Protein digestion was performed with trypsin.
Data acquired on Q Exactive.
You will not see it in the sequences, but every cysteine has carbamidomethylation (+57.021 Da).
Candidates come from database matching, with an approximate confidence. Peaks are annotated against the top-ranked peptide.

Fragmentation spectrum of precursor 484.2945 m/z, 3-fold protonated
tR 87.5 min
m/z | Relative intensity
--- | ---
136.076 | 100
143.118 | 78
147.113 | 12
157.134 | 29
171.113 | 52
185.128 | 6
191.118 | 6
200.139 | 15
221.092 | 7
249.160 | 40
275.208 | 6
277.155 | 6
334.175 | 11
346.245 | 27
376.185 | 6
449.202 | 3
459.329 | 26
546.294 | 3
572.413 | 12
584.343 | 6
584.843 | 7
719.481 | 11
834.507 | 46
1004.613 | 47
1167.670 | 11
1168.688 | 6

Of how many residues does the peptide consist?
13 residues long.

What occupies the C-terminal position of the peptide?
It is lysine (K).

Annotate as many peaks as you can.
136.076 [Imm-Y], 143.118 [a2], 171.113 [b2], 1004.613 [y9], 834.507 [y7], 249.160 [int(LY-CO)], 157.134 [int(AL-CO)], 346.245 [y3], 459.329 [y4], 200.139 [int(AK)], 572.413 [y5], 147.113 [y1], 719.481 [y6], 1167.670 [y10], 334.175 [int(LYG)], 221.092 [int(YG)], 584.843 [y10 2+ isotope], 376.185 [int(IDF)], 584.343 [y10 2+], 275.208 [y2], 185.128 [int(AL)], 277.155 [int(LY)], 449.202 [int(YGID)]

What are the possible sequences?
VALYGIDFLIAKK
Estimated confidence: 99%